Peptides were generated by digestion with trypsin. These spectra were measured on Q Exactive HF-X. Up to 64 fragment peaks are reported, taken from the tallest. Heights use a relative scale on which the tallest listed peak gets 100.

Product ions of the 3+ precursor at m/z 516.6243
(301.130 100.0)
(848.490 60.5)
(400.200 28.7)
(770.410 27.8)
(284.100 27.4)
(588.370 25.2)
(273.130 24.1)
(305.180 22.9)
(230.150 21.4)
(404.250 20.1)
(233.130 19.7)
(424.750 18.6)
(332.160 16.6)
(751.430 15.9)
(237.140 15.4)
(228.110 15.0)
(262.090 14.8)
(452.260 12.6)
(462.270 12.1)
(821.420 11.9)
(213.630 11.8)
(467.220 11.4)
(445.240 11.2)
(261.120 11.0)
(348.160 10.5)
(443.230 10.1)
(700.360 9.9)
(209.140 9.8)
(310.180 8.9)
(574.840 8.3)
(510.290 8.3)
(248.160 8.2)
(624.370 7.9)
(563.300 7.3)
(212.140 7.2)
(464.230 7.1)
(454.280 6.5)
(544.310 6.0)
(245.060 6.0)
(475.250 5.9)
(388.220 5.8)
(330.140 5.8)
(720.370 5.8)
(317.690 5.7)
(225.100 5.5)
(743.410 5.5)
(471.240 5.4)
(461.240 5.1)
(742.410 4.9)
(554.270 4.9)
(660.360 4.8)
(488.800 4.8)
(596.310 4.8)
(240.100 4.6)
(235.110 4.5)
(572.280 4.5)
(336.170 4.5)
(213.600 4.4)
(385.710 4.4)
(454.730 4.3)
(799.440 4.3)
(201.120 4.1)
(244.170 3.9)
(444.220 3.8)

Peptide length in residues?
14 amino acid residues.

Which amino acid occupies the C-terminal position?
K, that is, lysine.

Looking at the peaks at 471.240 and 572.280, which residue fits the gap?
Observed difference: 101.040. Matching residue: threonine (T). Residue mass: 101.048.

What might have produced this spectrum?
YHVATKPYAIVGTK [0.99]

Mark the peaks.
{"y2": 248.160, "y3": 305.180, "y4": 404.250, "y6": 588.370, "y7": 751.430, "y8": 848.490, "y8^2": 424.750, "y9^2": 488.800, "y11^2": 574.840, "y12^2": 624.370, "y13^3": 462.270, "b2": 301.130, "b3": 400.200, "b4": 471.240, "b5": 572.280, "y2-H2O": 230.150, "b5-H2O": 554.270, "a2": 273.130, "int YA": 235.110, "int PYA": 332.160, "int PYAIV": 544.310}